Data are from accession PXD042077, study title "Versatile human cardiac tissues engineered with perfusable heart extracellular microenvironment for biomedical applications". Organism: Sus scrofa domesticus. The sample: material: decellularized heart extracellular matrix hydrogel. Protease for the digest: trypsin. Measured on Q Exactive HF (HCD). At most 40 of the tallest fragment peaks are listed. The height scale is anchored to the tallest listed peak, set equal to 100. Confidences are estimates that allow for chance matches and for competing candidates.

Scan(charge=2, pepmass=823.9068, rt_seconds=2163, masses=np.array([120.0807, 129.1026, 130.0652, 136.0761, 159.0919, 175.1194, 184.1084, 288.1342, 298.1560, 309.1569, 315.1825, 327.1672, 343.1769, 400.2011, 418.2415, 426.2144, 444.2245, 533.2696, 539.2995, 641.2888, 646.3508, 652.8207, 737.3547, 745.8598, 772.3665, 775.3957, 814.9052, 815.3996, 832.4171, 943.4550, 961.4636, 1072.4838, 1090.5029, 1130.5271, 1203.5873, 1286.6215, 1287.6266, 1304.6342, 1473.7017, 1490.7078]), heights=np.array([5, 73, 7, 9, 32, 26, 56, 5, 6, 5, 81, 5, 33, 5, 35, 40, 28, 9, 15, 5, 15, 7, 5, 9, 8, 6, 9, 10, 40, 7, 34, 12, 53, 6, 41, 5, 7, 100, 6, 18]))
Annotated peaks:
a1: 129.1026
imm W: 159.0919
y1: 175.1194
internal-WT: 288.1342
a2: 315.1825
b2: 343.1769
y3: 418.2415
b3-H2O: 426.2144
b3: 444.2245
y4: 533.2696
b4-H2O: 539.2995
y5: 646.3508
y11++: 652.8207
y12-NH3++: 737.3547
y12++: 745.8598
y6: 775.3957
precursor-H2O++: 814.9052
b6: 815.3996
y7: 832.4171
y8-H2O: 943.4550
y8: 961.4636
y9-H2O: 1072.4838
y9: 1090.5029
y10: 1203.5873
y11-H2O: 1286.6215
y11-H2O isotope: 1287.6266
y11: 1304.6342
y12: 1490.7078
Proposed sequence: (+57.02)-VWTIEEGELDKDR
Chance of being right: 85%
Runners-up: something unlisted [15%]
Monoisotopic mass: 1645.7948 Da; Matched intensity: 86%; Bonds covered: 11 of 12; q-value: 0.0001; Neutral mass: 1645.799 Da; Stretches of unproven order: K11-D12